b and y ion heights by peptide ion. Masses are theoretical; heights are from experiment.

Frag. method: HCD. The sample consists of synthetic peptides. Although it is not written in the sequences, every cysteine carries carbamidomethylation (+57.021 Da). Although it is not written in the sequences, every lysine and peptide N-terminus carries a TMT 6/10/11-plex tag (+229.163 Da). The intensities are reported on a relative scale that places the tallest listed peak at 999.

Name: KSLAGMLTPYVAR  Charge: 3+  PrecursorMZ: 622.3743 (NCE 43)
175.12;999 (y1)
458.31;689 (b5++)
523.83;649 (b6++)
605.34;410 (y5)
394.28;380 (b3++)
580.37;380 (b7++)
337.73;360 (b2++)
630.89;310 (b8++)
429.79;230 (b4++)
1007.53;160 (y9)
294.22;140 (b1++)
1078.57;130 (y10)
587.43;120 (b1)
706.39;120 (y6)
819.47;120 (y7)
508.29;90 (y4)
1046.64;90 (b6)
1278.69;90 (y12)
246.16;80 (y2)
674.46;80 (b2)
915.60;80 (b5)
1191.66;70 (y11)
345.22;60 (y3)
303.17;50 (y5++)
950.51;50 (y8)
787.54;40 (b3)
846.00;40 (b12++)

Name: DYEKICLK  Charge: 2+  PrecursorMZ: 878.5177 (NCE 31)
706.42;999 (y7++)
376.28;240 (y1)
649.39;190 (y3)
345.20;150 (b1)
560.37;140 (y5++)
1107.65;130 (b5)
994.56;120 (b4)
762.47;100 (y4)
1119.73;80 (y5)
1380.76;80 (b7)
489.36;70 (y2)
637.30;70 (b3)
1411.84;70 (y7)
1248.78;60 (y6)
1267.68;60 (b6)
690.88;50 (b7++)
508.26;30 (b2)
634.34;30 (b6++)

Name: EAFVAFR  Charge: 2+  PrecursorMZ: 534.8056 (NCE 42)
175.12;999 (y1)
577.32;959 (b3)
676.39;599 (b4)
430.25;509 (b2)
359.21;350 (b1)
710.40;310 (y6)
747.42;300 (b5)
322.19;110 (y2)
393.22;90 (y3)
639.36;80 (y5)
492.29;70 (y4)

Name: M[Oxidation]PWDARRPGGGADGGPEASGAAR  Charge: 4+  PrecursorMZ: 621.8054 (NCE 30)
570.62;999 (y19+++)
775.36;195 (b4)
538.27;146 (b13+++)
872.42;146 (y10)
532.28;73 (y6)
379.69;49 (y8++)
461.25;49 (y5)
651.65;49 (b17+++)
175.12;24 (y1)

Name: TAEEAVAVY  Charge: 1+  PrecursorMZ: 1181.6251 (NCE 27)
901.48;999 (b7)
830.45;909 (b6)
1000.55;859 (b8)
731.38;609 (b5)
660.34;290 (b4)
531.30;130 (b3)
402.26;60 (b2)
331.22;50 (b1)

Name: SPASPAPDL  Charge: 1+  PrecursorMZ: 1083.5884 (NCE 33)
572.32;999 (b4)
344.18;589 (y3)
317.20;529 (b1)
740.41;519 (b6)
485.29;390 (b3)
512.27;260 (y5)
767.39;210 (y8)
952.49;200 (b8)
599.30;100 (y6)
415.22;70 (y4)
669.38;50 (b5)
414.26;20 (b2)
247.13;10 (y2)

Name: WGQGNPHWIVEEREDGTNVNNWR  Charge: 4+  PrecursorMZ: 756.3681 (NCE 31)
1008.98;999 (y16++)
772.39;692 (b5)
915.94;593 (y15++)
503.76;406 (b7++)
745.34;263 (y12++)
859.40;263 (y14++)
960.46;220 (y8)
596.80;209 (b8++)
751.03;209 (y18+++)
688.34;187 (b15+++)
175.12;132 (y1)
653.34;121 (b9++)
767.39;99 (b11++)
1006.51;99 (b7)
1077.51;99 (y17++)
1126.04;88 (y18++)
601.33;77 (b3)
718.68;77 (y17+++)
658.35;66 (b4)
809.86;55 (y13++)
869.45;55 (b6)
589.28;44 (y4)
680.82;44 (y11++)
779.04;33 (b18+++)
416.25;22 (b1)
475.24;22 (y3)

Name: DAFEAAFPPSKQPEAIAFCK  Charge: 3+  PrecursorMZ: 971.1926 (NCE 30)
966.04;999 (y13++)
981.49;839 (b7)
834.42;809 (b6)
874.47;480 (b12++)
692.35;420 (b4)
1164.63;400 (y8)
345.20;390 (b1)
763.38;380 (b5)
416.23;300 (b2)
754.41;300 (y4)
563.30;250 (b3)
376.28;240 (y1)
536.31;240 (y2)
810.45;210 (b11++)
683.37;190 (y3)
938.53;140 (y6)
1039.58;130 (y14++)
867.50;110 (y5)
917.52;110 (y12++)
1023.04;100 (b15++)
987.52;90 (b14++)
1110.62;80 (y16++)
825.48;60 (y10++)
1075.10;60 (y15++)
1079.58;60 (b16++)
1292.69;50 (y9)
868.99;40 (y11++)
1067.58;40 (y7)
1175.14;40 (y17++)
582.82;30 (y8++)
1115.10;30 (b17++)
1284.19;20 (y19++)
1834.03;20 (y12)
1931.08;20 (y13)
1078.54;10 (b8)

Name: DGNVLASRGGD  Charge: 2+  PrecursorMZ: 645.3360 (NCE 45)
615.33;999 (b4)
516.26;959 (b3)
945.47;490 (y10)
728.41;360 (b5)
345.20;350 (b1)
799.45;170 (b6)
134.04;150 (y1)
675.34;130 (y7)
402.22;120 (b2)
562.26;120 (y6)
491.22;100 (y5)
404.19;80 (y4)
521.80;80 (b8++)
191.07;70 (y2)
774.41;60 (y8)
248.09;50 (y3)
886.48;50 (b7)
888.45;40 (y9)
578.82;30 (b10++)

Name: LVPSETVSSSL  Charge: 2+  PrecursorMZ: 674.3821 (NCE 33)
856.50;999 (b6)
442.32;929 (b2)
755.45;679 (b5)
219.13;420 (y2)
955.57;360 (b7)
343.25;240 (b1)
1042.60;190 (b8)
626.41;170 (b4)
132.10;140 (y1)
306.17;80 (y3)
1129.63;70 (b9)
393.20;60 (y4)

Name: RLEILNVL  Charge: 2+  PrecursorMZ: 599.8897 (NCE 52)
628.40;999 (b3)
386.27;425 (b1)
741.48;255 (b4)
371.24;191 (b4++)
132.10;170 (y1)
427.79;149 (b5++)
231.17;128 (y2)
499.36;128 (b2)
484.81;106 (b6++)
854.57;85 (b5)
968.61;85 (b6)

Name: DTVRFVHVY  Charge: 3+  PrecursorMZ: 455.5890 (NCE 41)
351.21;999 (b4++)
424.75;370 (b5++)
474.28;300 (b6++)
446.24;190 (b2)
182.08;180 (y1)
345.20;180 (b1)
542.81;150 (b7++)
545.31;150 (b3)
947.55;110 (b6)
848.48;70 (b5)
281.15;40 (y2)
701.41;30 (b4)